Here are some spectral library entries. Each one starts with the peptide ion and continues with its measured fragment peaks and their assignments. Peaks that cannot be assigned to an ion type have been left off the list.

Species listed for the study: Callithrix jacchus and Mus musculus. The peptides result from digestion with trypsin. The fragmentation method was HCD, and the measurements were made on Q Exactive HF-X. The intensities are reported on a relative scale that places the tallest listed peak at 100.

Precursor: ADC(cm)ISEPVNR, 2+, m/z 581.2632
84.045,19 = immonium E-H2O
86.097,89 = immonium L/I
102.055,13 = immonium E
159.076,15 = a2
175.118,34 = y1
187.070,33 = b2
320.090,11 = a3
348.085,46 = b3
485.281,61 = y4
614.318,14 = y5
701.356,100 = y6
814.435,15 = y7
Confidence: secure